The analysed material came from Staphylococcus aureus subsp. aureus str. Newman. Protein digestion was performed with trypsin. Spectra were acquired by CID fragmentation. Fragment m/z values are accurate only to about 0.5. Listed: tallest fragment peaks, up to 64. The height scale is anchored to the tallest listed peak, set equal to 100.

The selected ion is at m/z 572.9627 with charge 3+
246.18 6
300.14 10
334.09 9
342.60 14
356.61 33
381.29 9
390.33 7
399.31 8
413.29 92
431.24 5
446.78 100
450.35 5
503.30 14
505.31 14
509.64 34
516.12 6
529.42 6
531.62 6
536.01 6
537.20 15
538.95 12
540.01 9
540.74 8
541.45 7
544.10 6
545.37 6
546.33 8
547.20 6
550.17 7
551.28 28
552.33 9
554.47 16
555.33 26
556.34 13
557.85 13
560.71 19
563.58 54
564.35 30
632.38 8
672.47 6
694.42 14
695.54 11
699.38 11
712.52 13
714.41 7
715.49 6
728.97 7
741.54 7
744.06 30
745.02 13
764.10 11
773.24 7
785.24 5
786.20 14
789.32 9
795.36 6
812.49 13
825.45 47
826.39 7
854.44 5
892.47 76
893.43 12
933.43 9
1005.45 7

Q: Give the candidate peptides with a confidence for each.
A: SRHM(+15.99)ALLPYVKEEQ (high, 99%)

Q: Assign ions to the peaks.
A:
300.14 b5 2+
356.61 b6 2+
381.29 b3
413.29 b7 2+
446.78 y7 2+
503.30 y8 2+
632.38 y5
694.42 b6-H2O
712.52 b6 or b12-H2O 2+
786.20 b13 2+
795.36 y6
825.45 b7
826.39 b7 isotope
892.47 y7
893.43 y7 isotope
1005.45 y8

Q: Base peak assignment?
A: At m/z 446.78: y7 2+, corresponding to the last 7 residues (PYVKEEQ), charge 2+.